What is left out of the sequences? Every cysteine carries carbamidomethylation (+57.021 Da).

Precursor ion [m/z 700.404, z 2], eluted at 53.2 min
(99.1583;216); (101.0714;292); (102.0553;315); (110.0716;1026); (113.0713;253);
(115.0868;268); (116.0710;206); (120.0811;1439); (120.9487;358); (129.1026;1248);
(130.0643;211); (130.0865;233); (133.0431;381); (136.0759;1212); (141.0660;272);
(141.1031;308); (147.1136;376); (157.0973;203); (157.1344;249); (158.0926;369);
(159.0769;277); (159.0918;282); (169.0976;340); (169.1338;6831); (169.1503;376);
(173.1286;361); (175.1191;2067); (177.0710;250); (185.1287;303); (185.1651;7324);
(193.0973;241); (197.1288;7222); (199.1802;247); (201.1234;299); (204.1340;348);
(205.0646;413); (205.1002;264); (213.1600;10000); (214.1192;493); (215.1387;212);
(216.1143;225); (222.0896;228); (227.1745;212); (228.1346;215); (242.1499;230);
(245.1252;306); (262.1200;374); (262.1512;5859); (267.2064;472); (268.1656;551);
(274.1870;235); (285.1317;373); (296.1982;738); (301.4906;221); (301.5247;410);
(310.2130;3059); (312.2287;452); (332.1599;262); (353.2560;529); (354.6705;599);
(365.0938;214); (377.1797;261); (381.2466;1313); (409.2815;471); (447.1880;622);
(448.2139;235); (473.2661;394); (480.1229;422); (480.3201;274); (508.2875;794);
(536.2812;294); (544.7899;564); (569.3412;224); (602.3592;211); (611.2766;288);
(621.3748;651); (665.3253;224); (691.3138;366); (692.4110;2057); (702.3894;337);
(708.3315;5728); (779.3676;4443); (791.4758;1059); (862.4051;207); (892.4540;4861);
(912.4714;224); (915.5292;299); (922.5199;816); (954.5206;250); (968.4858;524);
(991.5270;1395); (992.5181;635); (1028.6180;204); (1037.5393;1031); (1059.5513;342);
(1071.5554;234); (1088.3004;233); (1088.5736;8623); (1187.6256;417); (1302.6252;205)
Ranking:
  VLVPVIAPYADSR	0.99
Calculated mass: 1398.7871 Da
Intensity explained: 72%
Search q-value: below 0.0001
Observed mass: 1398.793 Da
Residues the ladder does not order: V1-L2
Annotation: 175.1191 = y1, 262.1512 = y2, 377.1797 = y3, 448.2139 = y4, 611.2766 = y5, 708.3315 = y6, 354.6705 = y6²⁺, 779.3676 = y7, 892.4540 = y8, 991.5270 = y9, 1088.5736 = y10, 544.7899 = y10²⁺, 213.1600 = b2, 312.2287 = b3, 409.2815 = b4, 158.0926 = y1-NH3, 245.1252 = y2-NH3, 1071.5554 = y10-NH3, 536.2812 = y10-NH3²⁺, 185.1651 = a2, 141.1031 = int(AP-CO), 157.1344 = int(IA-CO), 169.0976 = int(AP), 169.1338 = int(VP-CO), 185.1287 = int(IA), 197.1288 = int(VP), 296.1982 = int(VPV), 310.2130 = int(LVP), 332.1599 = int(APY), 447.1880 = int(PYAD), 136.0759 = immonium Y

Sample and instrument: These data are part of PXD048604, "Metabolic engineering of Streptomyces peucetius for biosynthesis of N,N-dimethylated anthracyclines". Sampled organism(s): Streptomyces peucetius subsp. caesius. Proteins were subjected to digestion with trypsin. For these measurements the instrument was Q Exactive HF and fragmentation was done by HCD.